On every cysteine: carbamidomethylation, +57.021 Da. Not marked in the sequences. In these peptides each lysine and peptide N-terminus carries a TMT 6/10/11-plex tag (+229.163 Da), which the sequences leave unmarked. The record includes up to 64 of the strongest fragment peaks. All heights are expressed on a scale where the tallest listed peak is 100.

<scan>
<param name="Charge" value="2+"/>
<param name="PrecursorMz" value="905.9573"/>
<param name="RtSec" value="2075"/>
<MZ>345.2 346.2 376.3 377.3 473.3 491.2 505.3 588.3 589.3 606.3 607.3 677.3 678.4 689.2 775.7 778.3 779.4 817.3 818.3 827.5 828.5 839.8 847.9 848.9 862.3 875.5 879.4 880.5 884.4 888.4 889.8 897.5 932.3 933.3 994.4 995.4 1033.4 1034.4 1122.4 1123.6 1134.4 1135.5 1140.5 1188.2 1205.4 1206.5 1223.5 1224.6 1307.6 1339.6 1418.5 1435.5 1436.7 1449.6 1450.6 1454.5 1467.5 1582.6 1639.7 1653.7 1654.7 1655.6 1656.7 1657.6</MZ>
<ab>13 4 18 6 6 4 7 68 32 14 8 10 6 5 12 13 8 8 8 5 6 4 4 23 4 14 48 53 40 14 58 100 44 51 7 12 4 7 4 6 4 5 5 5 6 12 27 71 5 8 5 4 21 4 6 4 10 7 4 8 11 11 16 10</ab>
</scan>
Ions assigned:
mz,ion
376.3,y1
505.3,y2
606.3,y3
677.3,y4
778.3,y5
879.4,y6
994.4,y7
1122.4,y8
1223.5,y9
345.2,b1
473.3,b2
588.3,b3
689.2,b4
817.3,b5
932.3,b6
1033.4,b7
1134.4,b8
1205.4,b9
1435.5,b11
862.3,y6-NH3
1206.5,y9-NH3
1449.6,y11-NH3
1418.5,b11-NH3
377.3,y1 isotope
589.3,b3 isotope
678.4,y4 isotope
779.4,y5 isotope
Assignment: DQDTQDTTATEK
Posterior probability: 0.99
Competing matches: -
Mods: only the fixed ones
Molecular formula: C68[13C]8H125N17[15N]2O31
Calculated monoisotopic mass: 1809.8998 Da
Mass error: +0.1 ppm
Bonds covered: 11 of 11
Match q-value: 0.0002
Observed mass: 1809.900 Da

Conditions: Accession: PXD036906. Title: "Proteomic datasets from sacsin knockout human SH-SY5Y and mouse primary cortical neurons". The sample was sourced from Mus musculus. Digestion was done with trypsin. Acquired with CID fragmentation. MS2 resolution: low (0.5 m/z tolerance).